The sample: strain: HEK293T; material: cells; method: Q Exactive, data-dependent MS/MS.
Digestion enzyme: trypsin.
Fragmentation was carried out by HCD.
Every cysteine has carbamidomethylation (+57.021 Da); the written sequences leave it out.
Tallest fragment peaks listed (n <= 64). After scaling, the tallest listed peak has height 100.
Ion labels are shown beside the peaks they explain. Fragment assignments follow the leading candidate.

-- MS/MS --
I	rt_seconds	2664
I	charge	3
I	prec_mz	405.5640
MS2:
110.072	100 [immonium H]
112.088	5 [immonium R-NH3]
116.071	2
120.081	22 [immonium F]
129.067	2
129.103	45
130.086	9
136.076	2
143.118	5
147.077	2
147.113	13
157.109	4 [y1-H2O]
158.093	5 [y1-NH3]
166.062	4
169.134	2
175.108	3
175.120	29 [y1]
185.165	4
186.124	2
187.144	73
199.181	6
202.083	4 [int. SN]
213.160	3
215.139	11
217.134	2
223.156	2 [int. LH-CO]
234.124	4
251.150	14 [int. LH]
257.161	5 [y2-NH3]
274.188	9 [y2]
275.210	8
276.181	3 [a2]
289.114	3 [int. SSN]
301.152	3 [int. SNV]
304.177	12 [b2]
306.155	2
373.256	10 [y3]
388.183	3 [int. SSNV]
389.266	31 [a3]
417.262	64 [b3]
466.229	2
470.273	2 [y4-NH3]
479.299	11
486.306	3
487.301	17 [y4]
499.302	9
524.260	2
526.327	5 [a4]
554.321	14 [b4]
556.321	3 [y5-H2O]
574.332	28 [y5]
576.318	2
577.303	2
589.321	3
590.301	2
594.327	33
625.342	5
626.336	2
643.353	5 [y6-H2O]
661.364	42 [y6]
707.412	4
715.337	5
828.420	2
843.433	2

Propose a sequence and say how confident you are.
RFLHSSNVVR
Estimated confidence: very strong, 99%
Runners-up: none

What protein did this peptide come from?
Zinc finger protein 696 (ZNF696, Q9H7X3), residues 245 to 254.

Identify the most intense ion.
At m/z 110.072: immonium H, corresponding to the immonium ion of histidine.